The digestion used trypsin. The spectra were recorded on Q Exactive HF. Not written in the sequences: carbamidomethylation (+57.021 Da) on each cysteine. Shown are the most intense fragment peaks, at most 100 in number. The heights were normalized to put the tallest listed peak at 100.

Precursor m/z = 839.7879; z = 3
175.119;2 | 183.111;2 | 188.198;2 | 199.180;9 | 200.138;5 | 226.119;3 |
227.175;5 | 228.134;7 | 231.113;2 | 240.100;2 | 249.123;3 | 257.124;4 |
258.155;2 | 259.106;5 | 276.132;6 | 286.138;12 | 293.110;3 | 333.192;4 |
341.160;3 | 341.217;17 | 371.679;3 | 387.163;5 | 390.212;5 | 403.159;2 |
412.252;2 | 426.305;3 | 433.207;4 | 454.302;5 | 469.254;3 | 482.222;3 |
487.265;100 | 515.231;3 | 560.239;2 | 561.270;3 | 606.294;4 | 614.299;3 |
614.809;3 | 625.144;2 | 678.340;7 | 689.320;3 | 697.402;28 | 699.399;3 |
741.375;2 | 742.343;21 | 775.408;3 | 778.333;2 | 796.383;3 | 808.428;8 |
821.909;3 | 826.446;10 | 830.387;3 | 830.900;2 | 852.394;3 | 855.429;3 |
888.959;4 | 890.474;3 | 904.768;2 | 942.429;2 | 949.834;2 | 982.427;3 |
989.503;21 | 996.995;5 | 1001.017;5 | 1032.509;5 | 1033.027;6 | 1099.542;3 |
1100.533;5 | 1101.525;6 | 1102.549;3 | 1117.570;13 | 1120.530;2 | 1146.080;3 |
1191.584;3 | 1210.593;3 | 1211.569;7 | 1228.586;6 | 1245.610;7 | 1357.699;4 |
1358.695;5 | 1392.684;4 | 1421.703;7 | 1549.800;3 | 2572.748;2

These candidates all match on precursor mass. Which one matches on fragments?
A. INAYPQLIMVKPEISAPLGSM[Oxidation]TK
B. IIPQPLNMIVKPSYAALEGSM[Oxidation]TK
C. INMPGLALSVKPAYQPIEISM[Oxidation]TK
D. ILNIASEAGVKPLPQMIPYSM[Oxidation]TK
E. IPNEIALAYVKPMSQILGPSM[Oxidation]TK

ILNIASEAGVKPLPQMIPYSM[Oxidation]TK (D). Match counts for b and y ions: 2 for A, 3 for B, 2 for C, 16 for D and 1 for E.

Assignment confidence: 99%
Peaks accounted for:
482.22  y4
742.34  y6
371.68  y6(2+)
855.43  y7
1211.57  y10
606.29  y10(2+)
1421.70  y12
1549.80  y13
775.41  y13(2+)
888.96  y16(2+)
997.00  y18(2+)
1032.51  y19(2+)
1146.08  y21(2+)
227.18  b2
341.22  b3
454.30  b4
678.34  y6-64
199.18  a2
426.31  a4
228.13  internal AGV
412.25  internal LNIA
Likely co-fragmented peptide: GVEFQQYEPIPGWK, 2+, precursor 839.42. Ions: b3 286.14, y2 333.19, y3 390.21, b4 433.21, y4 487.27, b6 689.32, y6 697.40, y7 826.45, y8 989.50, y11 1392.68